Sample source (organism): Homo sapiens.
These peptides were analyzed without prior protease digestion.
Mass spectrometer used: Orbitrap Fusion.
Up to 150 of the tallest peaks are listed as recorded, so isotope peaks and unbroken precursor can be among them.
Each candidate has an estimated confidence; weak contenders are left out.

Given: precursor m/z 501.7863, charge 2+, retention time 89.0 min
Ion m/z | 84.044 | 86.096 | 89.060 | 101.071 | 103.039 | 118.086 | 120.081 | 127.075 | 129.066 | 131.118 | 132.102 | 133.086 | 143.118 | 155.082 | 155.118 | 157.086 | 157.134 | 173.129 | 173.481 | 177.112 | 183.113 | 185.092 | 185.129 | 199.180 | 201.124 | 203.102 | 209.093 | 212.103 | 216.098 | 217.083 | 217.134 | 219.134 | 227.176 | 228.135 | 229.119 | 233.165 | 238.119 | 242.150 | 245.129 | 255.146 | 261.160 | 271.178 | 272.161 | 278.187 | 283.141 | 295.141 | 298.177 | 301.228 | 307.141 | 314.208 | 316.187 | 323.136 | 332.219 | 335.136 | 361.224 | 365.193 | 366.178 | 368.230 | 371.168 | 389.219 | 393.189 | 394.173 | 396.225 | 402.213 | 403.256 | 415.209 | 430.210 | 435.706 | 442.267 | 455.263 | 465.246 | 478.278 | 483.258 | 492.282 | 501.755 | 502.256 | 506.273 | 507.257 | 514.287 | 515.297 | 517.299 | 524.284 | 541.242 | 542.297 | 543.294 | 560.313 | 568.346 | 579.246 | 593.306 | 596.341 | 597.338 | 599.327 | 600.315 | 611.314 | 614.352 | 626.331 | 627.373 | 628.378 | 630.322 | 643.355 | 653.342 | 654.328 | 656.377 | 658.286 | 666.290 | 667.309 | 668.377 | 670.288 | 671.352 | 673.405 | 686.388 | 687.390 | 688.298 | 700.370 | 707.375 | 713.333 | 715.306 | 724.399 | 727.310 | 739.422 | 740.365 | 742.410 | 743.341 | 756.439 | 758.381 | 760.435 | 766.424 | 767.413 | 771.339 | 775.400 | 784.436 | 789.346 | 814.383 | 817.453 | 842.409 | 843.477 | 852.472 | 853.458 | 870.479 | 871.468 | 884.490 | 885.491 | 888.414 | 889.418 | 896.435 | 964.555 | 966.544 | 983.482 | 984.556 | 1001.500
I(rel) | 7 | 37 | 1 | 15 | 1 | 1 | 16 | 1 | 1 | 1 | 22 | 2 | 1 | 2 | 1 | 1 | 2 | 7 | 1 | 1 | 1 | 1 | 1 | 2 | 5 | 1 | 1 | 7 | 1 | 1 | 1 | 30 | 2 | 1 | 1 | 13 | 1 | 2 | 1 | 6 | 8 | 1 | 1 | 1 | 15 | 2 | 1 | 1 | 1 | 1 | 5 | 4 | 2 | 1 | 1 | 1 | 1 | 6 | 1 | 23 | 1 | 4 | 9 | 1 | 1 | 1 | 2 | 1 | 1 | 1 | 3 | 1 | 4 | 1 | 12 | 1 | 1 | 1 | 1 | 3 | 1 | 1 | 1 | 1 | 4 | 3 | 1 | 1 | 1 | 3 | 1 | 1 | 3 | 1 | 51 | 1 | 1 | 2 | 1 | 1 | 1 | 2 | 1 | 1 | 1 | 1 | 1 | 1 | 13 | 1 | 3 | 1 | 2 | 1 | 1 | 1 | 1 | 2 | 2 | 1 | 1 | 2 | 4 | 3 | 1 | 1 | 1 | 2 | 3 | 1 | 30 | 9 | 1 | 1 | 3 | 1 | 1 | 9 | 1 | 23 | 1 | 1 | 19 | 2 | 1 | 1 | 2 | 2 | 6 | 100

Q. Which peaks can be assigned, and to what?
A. 132.102 (y1 +L) | 219.134 (y2 +S) | 332.219 (y3 +L) | 403.256 (y4 +A) | 517.299 (y6 +GG) | 614.352 (y7 +P) | 742.410 (y8 +Q) | 261.160 (b2 +FL) | 389.219 (b3 +Q) | 543.294 (b5 +PG) | 600.315 (b6 +G) | 671.352 (b7 +A) | 784.436 (b8 +L) | 871.468 (b9 +S) | 201.124 (y2-H2O) | 314.208 (y3-H2O) | 442.267 (y5-H2O) | 596.341 (y7-H2O) | 724.399 (y8-H2O) | 653.342 (b7-H2O) | 654.328 (b7-NH3) | 766.424 (b8-H2O) | 767.413 (b8-NH3) | 853.458 (b9-H2O) | 233.165 (a2) | 361.224 (a3) | 515.297 (a5) | 643.355 (a7) | 756.439 (a8) | 843.477 (a9) | 129.066 (internal GA) | 155.082 (internal PG) | 157.134 (internal AL-CO) | 185.129 (internal AL) | 212.103 (internal PGG) | 242.150 (internal LQ) | 272.161 (internal ALS) | 283.141 (internal QPG) | 396.225 (internal LQPG) | 483.258 (internal PGGALS) | 84.044 (immonium Q-NH3) | 86.096 (immonium L/I) | 101.071 (immonium Q) | 120.081 (immonium F)

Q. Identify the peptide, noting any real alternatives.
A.
  FLQPGGALSL	secure

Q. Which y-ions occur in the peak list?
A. y1, y2, y3, y4, y6, y7 and y8.